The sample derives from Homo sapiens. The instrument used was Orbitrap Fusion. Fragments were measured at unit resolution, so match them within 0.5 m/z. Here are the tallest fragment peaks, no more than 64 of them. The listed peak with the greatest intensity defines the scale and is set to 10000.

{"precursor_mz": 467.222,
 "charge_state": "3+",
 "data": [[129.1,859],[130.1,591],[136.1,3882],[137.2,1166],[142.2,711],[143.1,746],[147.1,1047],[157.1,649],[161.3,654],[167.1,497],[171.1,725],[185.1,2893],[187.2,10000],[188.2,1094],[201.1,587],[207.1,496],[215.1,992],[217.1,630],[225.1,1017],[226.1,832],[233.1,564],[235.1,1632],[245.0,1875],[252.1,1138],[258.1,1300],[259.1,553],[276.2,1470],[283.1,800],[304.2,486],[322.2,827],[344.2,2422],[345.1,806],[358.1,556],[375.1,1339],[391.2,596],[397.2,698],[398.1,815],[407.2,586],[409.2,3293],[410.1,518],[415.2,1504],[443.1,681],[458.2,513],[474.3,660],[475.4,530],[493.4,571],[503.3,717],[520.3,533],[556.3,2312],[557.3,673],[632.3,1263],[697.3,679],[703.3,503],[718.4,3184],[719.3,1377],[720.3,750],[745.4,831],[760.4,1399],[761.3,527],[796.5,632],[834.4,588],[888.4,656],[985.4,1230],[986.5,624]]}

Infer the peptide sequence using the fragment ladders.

The uncharged mass of the precursor at m/z 467.222 (3+) is 1398.644 Da.

y ladder, starting at 19.018 for water plus a proton, read from the C-terminus:
y? 185.1: +166.1 = a gap (residues unknown)
y? 322.2: +137.1 = H
y? 409.2: +87.0 = S
y? 556.3: +147.1 = F
y? 703.3: +147.0 = F
y? 760.4: +57.1 = G
y? 888.4: +128.0 = K/Q
y? 985.4: +97.0 = P
Last y -> MH+ (whole peptide): 414.3 = a gap (residues unknown)

b series, read from the N-terminus, starting from a proton (1.007):
b? 415.2: +414.2 = a gap (residues unknown)
b? 697.3: +282.1 = a gap (residues unknown)

From these steps alone: {414.2}P(K/Q)GFFSH{166.1}.

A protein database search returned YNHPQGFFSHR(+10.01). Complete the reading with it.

- YNH: calculated 414.165, observed 414.2
- R(+10.01): calculated 166.109, observed 166.1
The peptide's calculated mass is 1398.646 Da.

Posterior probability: 99%
Assignments: y1 +R(+10.01) (185.1) | y2 +H (322.2) | y3 +S (409.2) | y4 +F (556.3) | y5 +F (703.3) | y5^3 (235.1) | y6 +G (760.4) | y7 +Q (888.4) | y8 +P (985.4) | y8^2 (493.4) | y9^3 +H (375.1) | b3 +YNH (415.2) | b6 +PQG (697.3) | y1-H2O (167.1) | y2-H2O (304.2) | y3-H2O (391.2) | b3-H2O (397.2) | b3-NH3 (398.1) | Y immonium (136.1) | y3 isotope (410.1) | y4 isotope (557.3) | y6 isotope (761.3) | y8 isotope (986.5)